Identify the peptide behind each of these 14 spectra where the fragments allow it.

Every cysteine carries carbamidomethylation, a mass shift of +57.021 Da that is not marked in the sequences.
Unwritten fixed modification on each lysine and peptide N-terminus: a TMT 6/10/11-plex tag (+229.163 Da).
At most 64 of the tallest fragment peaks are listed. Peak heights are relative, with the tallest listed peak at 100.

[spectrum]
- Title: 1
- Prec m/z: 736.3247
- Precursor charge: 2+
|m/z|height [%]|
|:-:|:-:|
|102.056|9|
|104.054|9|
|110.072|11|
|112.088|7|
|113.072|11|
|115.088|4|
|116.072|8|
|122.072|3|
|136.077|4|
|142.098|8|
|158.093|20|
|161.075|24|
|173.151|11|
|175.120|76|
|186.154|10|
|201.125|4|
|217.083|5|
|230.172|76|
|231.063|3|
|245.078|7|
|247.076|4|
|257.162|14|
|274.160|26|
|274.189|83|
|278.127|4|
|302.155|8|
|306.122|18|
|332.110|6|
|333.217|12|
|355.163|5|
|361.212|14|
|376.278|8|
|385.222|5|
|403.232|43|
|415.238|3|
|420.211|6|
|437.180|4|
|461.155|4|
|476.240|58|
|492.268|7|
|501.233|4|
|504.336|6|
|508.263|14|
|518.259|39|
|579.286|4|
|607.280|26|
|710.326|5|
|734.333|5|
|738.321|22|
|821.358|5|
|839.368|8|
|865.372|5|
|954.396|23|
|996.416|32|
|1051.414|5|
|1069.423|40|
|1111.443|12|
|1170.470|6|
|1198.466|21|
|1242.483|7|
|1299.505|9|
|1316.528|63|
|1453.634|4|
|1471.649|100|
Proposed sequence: MDMMTDDEVR (secure)
Calculated mass: 1470.6356 Da | Error: -0.5 ppm
What each peak is: p at 1471.649; y2 at 274.189; tag ion at 230.172; y1 at 175.120; b2 at 476.240; y3 at 403.232; b7 at 1069.423; y4 at 518.259; y8 at 996.416; b3 at 607.280; b6 at 954.396; b4 at 738.321; b8 at 1198.466; y1-NH3 at 158.093; y2-NH3 at 257.162; b1 at 361.212; a1 at 333.217; y9 at 1111.443; Imm-E at 102.056; Imm-M at 104.054; b5 at 839.368; DE internal at 245.078; Imm-R-NH3 at 112.088; TDD internal at 332.110; a8 at 1170.470; y7 at 865.372; b5-H2O at 821.358; y3-H2O at 385.222; TD internal at 217.083; y6 at 734.333; a4 at 710.326; b7-H2O at 1051.414; y4-NH3 at 501.233; DM internal at 247.076; a3 at 579.286; TDDE internal at 461.155; DD internal at 231.063

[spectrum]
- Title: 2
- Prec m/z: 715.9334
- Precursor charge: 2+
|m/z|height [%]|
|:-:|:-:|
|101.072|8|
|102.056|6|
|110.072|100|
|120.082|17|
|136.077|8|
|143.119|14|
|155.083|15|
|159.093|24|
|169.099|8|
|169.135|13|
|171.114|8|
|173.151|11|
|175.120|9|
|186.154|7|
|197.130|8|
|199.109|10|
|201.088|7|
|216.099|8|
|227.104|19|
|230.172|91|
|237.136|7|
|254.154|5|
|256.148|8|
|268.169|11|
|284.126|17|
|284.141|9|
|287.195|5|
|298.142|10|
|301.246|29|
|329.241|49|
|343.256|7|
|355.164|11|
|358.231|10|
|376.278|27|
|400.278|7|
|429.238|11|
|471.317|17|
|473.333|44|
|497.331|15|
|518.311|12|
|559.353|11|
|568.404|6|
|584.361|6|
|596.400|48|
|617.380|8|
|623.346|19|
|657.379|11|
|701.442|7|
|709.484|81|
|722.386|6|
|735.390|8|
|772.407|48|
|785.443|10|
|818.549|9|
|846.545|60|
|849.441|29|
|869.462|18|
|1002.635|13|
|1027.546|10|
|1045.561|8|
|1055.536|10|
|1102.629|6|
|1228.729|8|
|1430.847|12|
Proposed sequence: VPAVIHVGPEAL (secure)
Calculated mass: 1429.8496 Da | Error: +1.9 ppm
What each peak is: Imm-H at 110.072; tag ion at 230.172; b5 at 709.484; b6 at 846.545; b1 at 329.241; b4 at 596.400; a1 at 301.246; GPE internal at 284.126; b3 at 497.331; b8 at 1002.635; PAVIH internal at 518.311; PAV internal at 268.169; GPEA internal at 355.164; y4 at 429.238; PEA internal at 298.142; a6 at 818.549; PAVIHV internal at 617.380; b10 at 1228.729; Imm-E at 102.056; y7 at 722.386; y11 at 1102.629; a4 at 568.404

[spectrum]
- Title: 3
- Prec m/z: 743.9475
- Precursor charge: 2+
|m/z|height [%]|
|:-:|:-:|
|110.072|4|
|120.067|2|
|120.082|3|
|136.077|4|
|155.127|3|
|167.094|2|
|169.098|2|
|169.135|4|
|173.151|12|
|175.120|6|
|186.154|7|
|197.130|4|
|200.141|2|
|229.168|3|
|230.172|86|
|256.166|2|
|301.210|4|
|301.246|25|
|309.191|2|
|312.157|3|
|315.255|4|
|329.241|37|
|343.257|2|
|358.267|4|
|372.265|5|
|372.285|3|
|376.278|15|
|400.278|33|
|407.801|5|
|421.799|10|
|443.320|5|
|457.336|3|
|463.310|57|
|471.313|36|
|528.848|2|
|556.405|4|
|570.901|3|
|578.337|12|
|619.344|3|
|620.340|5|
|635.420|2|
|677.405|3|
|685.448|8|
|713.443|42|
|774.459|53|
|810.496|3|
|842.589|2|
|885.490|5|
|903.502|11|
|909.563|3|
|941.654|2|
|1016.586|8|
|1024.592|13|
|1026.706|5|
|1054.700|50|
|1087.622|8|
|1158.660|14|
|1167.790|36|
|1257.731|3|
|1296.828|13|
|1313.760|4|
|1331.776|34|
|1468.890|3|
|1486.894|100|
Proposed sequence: VAALEPVDSK (secure)
Calculated mass: 1485.8808 Da | Error: -0.3 ppm
What each peak is: p at 1486.894; tag ion at 230.172; y2 at 463.310; y5 at 774.459; b5 at 713.443; b1 at 329.241; b3 at 471.313; b2 at 400.278; a1 at 301.246; y1 at 376.278; y9 at 1158.660; b8 at 1024.592; y3 at 578.337; y6 at 903.502; y8 at 1087.622; y7 at 1016.586; a5 at 685.448; y6-H2O at 885.490; a3 at 443.320; PV-CO internal at 169.135; y1-H2O at 358.267; PV internal at 197.130; a2 at 372.285; b6 at 810.496; PVD internal at 312.157; b7 at 909.563; y4 at 677.405; AAL internal at 256.166

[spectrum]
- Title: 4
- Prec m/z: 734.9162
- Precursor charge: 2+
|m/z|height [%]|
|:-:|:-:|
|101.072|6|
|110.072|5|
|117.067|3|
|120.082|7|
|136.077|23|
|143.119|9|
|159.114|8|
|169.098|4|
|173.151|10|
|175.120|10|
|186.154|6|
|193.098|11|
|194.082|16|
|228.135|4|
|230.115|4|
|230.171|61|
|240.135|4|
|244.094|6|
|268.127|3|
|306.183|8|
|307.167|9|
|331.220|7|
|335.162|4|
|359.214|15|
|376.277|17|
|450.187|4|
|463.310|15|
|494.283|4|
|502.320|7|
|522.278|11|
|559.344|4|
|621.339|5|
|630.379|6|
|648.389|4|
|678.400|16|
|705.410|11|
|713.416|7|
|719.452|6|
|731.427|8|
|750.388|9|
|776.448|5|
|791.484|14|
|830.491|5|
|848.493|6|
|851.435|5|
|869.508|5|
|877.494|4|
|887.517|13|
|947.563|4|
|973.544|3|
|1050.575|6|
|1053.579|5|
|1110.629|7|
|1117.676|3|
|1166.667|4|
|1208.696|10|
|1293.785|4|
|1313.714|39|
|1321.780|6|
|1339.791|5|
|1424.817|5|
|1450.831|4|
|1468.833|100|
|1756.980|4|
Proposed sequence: EYVETKLE (secure)
Calculated mass: 1467.8227 Da | Error: -3.3 ppm
What each peak is: p at 1468.833; tag ion at 230.171; Imm-Y at 136.077; b1 at 359.214; b2 at 522.278; b6 at 1208.696; b4 at 750.388; y7 at 1110.629; a1 at 331.220; y4 at 719.452; b7 at 1321.780; y5 at 848.493; y5-H2O at 830.491; b5 at 851.435; a2 at 494.283; y6 at 947.563; a7 at 1293.785

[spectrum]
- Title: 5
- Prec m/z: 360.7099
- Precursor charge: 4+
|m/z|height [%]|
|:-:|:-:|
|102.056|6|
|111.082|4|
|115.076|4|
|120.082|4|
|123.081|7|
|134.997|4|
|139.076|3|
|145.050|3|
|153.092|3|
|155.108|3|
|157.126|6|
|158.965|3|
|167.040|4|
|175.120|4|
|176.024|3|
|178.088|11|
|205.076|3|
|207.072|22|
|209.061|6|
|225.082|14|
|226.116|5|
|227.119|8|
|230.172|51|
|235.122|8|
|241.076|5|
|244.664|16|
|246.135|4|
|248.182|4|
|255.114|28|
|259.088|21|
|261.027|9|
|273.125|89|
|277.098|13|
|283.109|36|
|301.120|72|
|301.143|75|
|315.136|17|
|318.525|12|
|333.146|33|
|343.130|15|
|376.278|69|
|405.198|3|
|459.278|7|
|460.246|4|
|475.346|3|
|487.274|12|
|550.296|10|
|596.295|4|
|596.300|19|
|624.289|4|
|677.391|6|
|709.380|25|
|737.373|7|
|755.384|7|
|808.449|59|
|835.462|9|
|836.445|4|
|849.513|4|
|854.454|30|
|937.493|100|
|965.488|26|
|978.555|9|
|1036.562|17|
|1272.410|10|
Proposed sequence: AGEVLVEVK with a calcium ion in place of two protons (+37.947 Da); the site is not settled (uncertain)
What each peak is: a7 at 937.493; y1 at 376.278; a6 at 808.449; tag ion at 230.172; b7 at 965.488; a5 at 709.380; b5 at 737.373; Imm-E at 102.056; a4 at 596.295; b6 at 836.445; b4 at 624.289; y2 at 475.346

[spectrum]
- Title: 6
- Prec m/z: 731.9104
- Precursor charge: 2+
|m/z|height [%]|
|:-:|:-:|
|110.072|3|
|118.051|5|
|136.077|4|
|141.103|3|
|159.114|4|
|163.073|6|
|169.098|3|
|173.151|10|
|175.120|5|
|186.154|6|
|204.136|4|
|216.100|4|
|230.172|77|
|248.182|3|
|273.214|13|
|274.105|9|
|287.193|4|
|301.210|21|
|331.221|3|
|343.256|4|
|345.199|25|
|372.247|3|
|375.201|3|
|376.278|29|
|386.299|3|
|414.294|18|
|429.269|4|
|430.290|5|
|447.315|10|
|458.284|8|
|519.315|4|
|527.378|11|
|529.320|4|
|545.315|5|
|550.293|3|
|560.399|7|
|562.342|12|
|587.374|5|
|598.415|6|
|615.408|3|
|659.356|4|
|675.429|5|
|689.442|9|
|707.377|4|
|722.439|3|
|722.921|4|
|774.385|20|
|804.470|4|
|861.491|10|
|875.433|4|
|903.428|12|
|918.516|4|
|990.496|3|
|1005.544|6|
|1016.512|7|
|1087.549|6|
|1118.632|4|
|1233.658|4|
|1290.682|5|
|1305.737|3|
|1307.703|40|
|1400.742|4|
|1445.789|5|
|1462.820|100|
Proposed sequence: DLSNDELAK (secure)
Calculated mass: 1461.8081 Da | Error: -1.2 ppm
What each peak is: p at 1462.820; tag ion at 230.172; y1 at 376.278; b1 at 345.199; b5 at 774.385; b6 at 903.428; y2 at 447.315; y4 at 689.442; b2 at 458.284; b7 at 1016.512; y3 at 560.399; y7 at 1005.544; b8 at 1087.549; b3 at 545.315; a2 at 430.290; y8 at 1118.632; y5 at 804.470; y6 at 918.516; b4 at 659.356; a6 at 875.433

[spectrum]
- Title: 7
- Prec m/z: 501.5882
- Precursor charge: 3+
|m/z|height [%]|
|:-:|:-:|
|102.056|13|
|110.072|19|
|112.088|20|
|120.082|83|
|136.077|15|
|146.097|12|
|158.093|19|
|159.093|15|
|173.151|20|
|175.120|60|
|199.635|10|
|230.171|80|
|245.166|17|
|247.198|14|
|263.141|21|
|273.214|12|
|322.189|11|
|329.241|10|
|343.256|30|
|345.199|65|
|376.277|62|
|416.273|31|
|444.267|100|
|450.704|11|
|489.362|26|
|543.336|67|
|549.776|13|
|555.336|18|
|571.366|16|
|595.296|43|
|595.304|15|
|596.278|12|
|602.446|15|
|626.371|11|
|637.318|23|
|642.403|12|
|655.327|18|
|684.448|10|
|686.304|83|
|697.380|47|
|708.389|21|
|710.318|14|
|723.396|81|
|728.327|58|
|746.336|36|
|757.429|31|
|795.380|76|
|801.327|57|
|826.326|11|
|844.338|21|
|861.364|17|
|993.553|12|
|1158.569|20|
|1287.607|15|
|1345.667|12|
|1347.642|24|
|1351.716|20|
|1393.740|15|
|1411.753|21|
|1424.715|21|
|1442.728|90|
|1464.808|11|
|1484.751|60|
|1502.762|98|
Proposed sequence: DVVVDIICFR plus a calcium ion in place of two protons (+37.947 Da), site not determined (probable)
What each peak is: b2 at 444.267; p at 1502.762; Imm-F at 120.082; tag ion at 230.171; b5 at 795.380; b3 at 543.336; b1 at 345.199; y1 at 175.120; a2 at 416.273; y5 at 708.389; y6-NH3 at 844.338; Imm-R-NH3 at 112.088; y9 at 1158.569; y1-NH3 at 158.093; y6 at 861.364; y4 at 595.304; b4 at 642.403; y2 at 322.189

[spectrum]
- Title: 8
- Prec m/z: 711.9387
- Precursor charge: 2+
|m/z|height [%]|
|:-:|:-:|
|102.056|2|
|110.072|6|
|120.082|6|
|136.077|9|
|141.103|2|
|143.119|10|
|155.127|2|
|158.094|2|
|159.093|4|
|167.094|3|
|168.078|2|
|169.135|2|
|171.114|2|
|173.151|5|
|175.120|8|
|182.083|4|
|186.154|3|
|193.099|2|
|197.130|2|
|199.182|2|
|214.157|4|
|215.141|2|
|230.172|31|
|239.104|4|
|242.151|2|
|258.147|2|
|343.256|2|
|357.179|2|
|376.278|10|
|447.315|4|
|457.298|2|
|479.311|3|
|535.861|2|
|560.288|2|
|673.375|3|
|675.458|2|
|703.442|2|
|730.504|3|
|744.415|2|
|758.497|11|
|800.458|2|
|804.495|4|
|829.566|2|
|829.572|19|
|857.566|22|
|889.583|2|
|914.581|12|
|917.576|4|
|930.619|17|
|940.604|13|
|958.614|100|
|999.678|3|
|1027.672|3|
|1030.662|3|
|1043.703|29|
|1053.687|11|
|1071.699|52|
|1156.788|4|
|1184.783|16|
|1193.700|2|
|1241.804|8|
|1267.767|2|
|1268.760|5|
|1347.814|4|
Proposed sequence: GKNVTIIGY (secure)
Calculated mass: 1421.8648 Da | Error: -1.4 ppm
What each peak is: b5 at 958.614; b6 at 1071.699; tag ion at 230.172; a6 at 1043.703; b4 at 857.566; a4 at 829.572; a5 at 930.619; b7 at 1184.783; b5-H2O at 940.604; b6-H2O at 1053.687; b3 at 758.497; IG-CO internal at 143.119; Imm-Y at 136.077; b8 at 1241.804; y2 at 239.104; a7 at 1156.788; y1 at 182.083; a3 at 730.504; IG internal at 171.114; TI-H2O internal at 197.130; TI internal at 215.141

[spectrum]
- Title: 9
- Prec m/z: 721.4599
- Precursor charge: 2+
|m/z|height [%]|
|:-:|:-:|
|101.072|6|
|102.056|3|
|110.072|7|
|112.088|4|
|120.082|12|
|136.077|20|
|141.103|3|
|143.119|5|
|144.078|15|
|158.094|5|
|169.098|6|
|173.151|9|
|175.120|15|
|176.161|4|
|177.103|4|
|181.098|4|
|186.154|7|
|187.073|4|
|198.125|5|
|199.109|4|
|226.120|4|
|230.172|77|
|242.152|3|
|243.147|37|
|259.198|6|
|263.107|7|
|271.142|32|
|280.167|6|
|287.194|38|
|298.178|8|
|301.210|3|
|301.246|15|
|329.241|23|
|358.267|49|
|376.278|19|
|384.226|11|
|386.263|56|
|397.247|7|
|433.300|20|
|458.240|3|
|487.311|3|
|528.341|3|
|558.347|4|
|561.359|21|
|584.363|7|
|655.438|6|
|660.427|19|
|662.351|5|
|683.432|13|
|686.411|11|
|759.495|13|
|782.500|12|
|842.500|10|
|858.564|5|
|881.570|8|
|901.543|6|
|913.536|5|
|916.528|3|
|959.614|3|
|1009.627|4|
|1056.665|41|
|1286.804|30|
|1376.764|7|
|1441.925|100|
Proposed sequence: GVPTVVVQGK (secure)
Calculated mass: 1440.9070 Da | Error: -1.2 ppm
What each peak is: p at 1441.925; tag ion at 230.172; b2 at 386.263; a2 at 358.267; y8 at 1056.665; b1 at 287.194; y3 at 561.359; y2 at 433.300; y1 at 376.278; y4 at 660.427; y5 at 759.495; b5 at 683.432; b6 at 782.500; VVQG internal at 384.226; b7 at 881.570; VPT internal at 298.178; b4 at 584.363; VPTV internal at 397.247; a1 at 259.198; Imm-Q at 101.072; a5 at 655.438; VPT-H2O internal at 280.167; y6 at 858.564; b8 at 1009.627; y7 at 959.614

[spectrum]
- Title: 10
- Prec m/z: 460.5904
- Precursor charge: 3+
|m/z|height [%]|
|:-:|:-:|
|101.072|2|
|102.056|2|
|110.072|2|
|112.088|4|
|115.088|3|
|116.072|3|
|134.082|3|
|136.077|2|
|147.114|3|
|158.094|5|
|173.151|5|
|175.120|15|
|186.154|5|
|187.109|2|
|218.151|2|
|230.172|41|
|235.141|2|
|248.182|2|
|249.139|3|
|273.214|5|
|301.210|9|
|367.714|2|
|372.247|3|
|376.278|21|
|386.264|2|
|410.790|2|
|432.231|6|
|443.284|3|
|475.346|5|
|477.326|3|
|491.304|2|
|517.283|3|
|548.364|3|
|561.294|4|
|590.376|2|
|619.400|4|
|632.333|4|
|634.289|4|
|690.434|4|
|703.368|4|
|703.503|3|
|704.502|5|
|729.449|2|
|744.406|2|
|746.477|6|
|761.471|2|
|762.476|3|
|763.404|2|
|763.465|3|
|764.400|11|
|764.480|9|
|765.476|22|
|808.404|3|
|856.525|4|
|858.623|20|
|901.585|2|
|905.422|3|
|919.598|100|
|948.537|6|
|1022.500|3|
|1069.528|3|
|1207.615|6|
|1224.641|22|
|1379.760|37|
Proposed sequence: SDSDRDVK (favoured)
What each peak is: tag ion at 230.172; p at 1379.760; y1 at 376.278; y6 at 948.537; y4 at 746.477; b2 at 432.231; y2 at 475.346; b4 at 634.289; Imm-R-NH3 at 112.088; b6 at 905.422; y3 at 590.376; y4-NH3 at 729.449

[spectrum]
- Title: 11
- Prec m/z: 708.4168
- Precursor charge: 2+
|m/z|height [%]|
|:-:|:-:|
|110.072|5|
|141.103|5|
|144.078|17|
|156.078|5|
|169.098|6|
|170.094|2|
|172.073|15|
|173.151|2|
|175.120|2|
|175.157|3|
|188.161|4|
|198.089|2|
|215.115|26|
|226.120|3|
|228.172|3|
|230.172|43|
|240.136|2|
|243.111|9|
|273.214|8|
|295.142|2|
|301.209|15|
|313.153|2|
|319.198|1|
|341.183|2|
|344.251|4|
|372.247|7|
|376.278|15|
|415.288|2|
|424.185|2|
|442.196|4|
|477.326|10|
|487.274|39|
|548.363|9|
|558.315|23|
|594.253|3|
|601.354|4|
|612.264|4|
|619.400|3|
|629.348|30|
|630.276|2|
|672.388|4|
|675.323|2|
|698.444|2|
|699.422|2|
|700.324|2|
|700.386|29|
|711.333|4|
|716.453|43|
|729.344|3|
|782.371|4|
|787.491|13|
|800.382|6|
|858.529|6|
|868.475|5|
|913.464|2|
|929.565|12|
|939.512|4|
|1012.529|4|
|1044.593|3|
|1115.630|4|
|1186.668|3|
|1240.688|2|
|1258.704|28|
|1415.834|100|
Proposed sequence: AADAAAPAATK (secure)
Calculated mass: 1414.8186 Da | Error: +0.3 ppm
What each peak is: p at 1415.834; y5 at 716.453; tag ion at 230.172; b3 at 487.274; b5 at 629.348; b6 at 700.386; b4 at 558.315; y1 at 376.278; b1 at 301.209; y6 at 787.491; y8 at 929.565; y2 at 477.326; y3 at 548.363; a1 at 273.214; b2 at 372.247; AP internal at 169.098; y7 at 858.529; AP-CO internal at 141.103; b8 at 868.475; a5 at 601.354; y10 at 1115.630; a2 at 344.251; a6 at 672.388; b9 at 939.512; y9 at 1044.593; y4 at 619.400; PAAT internal at 341.183; AAP internal at 240.136; y5-H2O at 698.444

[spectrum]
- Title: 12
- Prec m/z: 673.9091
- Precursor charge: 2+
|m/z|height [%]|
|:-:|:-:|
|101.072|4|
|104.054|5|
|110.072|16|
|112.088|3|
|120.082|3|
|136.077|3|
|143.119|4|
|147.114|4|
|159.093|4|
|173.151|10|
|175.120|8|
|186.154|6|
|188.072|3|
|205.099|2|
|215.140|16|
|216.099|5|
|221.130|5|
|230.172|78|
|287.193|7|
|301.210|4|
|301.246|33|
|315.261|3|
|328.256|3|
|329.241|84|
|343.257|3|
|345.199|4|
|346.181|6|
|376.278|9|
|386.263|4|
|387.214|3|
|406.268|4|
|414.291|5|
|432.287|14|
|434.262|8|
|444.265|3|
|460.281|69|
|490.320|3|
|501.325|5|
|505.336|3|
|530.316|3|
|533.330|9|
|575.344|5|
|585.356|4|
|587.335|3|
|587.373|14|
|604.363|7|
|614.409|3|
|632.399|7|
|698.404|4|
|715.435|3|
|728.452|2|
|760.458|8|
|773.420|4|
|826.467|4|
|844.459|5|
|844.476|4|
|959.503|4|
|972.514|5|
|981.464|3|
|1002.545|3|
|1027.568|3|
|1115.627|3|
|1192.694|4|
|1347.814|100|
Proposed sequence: GFVVQPNK (probable)
Calculated mass: 1345.8124 Da | Error: -6.5 ppm
What each peak is: tag ion at 230.172; y3 at 587.373; y1 at 376.278; b3 at 533.330; b5 at 760.458; b2 at 434.262; b1 at 287.193; b4 at 632.399; a2 at 406.268; Imm-Q at 101.072; y4-NH3 at 698.404; Imm-F at 120.082; y4 at 715.435; a3 at 505.336; y2 at 490.320

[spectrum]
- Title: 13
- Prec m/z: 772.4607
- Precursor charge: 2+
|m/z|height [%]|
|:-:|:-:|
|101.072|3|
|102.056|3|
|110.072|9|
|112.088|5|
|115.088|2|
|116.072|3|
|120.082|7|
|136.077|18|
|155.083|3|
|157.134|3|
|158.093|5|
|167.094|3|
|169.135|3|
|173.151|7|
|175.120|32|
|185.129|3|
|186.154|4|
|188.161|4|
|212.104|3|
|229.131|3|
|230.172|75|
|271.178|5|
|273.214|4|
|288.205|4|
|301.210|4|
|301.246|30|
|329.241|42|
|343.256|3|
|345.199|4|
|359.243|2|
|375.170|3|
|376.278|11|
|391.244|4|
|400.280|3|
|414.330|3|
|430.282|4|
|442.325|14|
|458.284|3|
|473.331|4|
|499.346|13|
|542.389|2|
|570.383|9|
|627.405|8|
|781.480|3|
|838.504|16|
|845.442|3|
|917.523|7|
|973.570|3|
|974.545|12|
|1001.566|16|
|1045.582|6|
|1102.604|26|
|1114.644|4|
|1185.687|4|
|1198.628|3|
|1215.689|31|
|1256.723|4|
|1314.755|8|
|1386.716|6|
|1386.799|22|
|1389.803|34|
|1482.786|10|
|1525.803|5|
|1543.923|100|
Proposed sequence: VIGAGPGGYIAAIR (secure)
Calculated mass: 1542.9085 Da | Error: -1.1 ppm
What each peak is: p at 1543.923; tag ion at 230.172; b1 at 329.241; y1 at 175.120; y13 at 1215.689; a1 at 301.246; y12 at 1102.604; Imm-Y at 136.077; b8 at 838.504; b9 at 1001.566; b2 at 442.325; b3 at 499.346; y10 at 974.545; b4 at 570.383; b5 at 627.405; y9 at 917.523; y11 at 1045.582; y2-NH3 at 271.178; Imm-R-NH3 at 112.088; y1-NH3 at 158.093; y4 at 430.282; b11 at 1185.687; b10 at 1114.644; y2 at 288.205; b12 at 1256.723; GP internal at 155.083; a2 at 414.330; IA internal at 185.129; a9 at 973.570; IA-CO internal at 157.134; PGGY internal at 375.170; GPG internal at 212.104; b7 at 781.480; a4 at 542.389; y3 at 359.243

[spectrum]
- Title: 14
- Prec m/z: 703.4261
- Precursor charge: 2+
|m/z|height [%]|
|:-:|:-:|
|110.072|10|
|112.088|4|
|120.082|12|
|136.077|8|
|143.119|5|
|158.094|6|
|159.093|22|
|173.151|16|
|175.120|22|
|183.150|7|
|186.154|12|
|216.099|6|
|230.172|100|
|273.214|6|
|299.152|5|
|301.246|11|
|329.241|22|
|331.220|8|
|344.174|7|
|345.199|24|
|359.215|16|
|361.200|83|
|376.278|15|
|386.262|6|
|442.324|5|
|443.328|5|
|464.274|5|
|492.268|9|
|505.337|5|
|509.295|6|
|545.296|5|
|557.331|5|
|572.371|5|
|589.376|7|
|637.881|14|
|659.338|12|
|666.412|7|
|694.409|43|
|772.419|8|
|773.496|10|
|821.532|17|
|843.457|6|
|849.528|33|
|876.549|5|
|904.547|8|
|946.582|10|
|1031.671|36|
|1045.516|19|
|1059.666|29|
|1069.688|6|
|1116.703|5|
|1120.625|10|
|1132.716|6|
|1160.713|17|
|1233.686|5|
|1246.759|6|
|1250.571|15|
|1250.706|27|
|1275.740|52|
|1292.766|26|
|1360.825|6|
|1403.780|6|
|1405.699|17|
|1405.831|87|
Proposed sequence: DFKPITNL (secure)
Calculated mass: 1404.8382 Da | Error: -0.4 ppm
What each peak is: tag ion at 230.172; a5 at 1031.671; b3 at 849.528; b5 at 1059.666; b1 at 345.199; a3 at 821.532; b6 at 1160.713; b7^2+ at 637.881; Imm-F at 120.082; b4 at 946.582; b2 at 492.268; a6 at 1132.716; y5 at 557.331; a2 at 464.274

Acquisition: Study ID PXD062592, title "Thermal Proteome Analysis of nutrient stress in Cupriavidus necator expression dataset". Sample source (organism): Cupriavidus necator H16. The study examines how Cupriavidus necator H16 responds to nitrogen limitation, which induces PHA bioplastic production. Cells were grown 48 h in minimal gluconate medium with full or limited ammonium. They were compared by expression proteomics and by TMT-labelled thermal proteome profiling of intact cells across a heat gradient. Digestion: trypsin. Recorded on Q Exactive. The peak lists were processed by MaxQuant, which moves fragments of known charge to their 1+ m/z.